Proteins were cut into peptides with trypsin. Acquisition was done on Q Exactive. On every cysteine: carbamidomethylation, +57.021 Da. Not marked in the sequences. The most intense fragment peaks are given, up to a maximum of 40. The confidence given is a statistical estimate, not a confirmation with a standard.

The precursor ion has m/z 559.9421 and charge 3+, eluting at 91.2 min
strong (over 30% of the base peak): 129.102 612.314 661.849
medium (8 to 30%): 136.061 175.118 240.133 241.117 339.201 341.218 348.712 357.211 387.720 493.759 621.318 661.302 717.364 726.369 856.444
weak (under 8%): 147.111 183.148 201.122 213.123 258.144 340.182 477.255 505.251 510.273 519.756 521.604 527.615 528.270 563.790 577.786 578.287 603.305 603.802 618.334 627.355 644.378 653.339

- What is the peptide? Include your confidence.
  KEVPAS(ph)PDRLWGSR [0.99]

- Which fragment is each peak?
  175.118 [y1], 240.133 [b2-H2O], 241.117 [b2-NH3], 258.144 [b2], 339.201 [b3-H2O], 340.182 [b3-NH3], 357.211 [b3], 387.720 [y6^2], 493.759 [y8^2], 505.251 [y4], 528.270 [y9-H3PO4^2], 563.790 [y10-H3PO4^2], 612.314 [y11-H3PO4^2], 618.334 [y5], 661.302 [y11^2], 661.849 [y12-H3PO4^2], 726.369 [y13-H3PO4^2]

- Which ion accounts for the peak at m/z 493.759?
  Ion: y8^2. m/z: 493.759. Corresponds to the last 8 residues (PDRLWGSR), charge 2+.